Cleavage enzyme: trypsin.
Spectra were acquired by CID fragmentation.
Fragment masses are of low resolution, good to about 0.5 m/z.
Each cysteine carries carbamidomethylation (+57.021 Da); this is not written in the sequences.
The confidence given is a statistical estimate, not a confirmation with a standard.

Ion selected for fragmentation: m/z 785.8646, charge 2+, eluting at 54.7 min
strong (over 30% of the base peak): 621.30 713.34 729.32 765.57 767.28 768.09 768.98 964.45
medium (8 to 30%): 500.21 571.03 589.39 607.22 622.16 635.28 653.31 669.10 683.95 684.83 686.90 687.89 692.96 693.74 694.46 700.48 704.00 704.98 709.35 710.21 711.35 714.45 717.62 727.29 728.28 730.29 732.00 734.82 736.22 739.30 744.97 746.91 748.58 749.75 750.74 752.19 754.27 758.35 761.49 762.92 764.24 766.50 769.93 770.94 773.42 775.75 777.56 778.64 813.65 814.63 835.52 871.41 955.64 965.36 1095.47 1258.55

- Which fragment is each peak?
  589.39 → y5
835.52 → y7
964.45 → y8
1095.47 → y9
1258.55 → y10
729.32 → y12++
607.22 → b5
736.22 → b6

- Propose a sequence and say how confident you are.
  LAQYMEMDEATLR (99%)

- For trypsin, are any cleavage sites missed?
  The peptide contains none.

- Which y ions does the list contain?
  y5, y7, y8, y9, y10 and y12.

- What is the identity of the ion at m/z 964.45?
  Assignment for m/z 964.45: y8, i.e. the last 8 residues (EMDEATLR), charge 1+.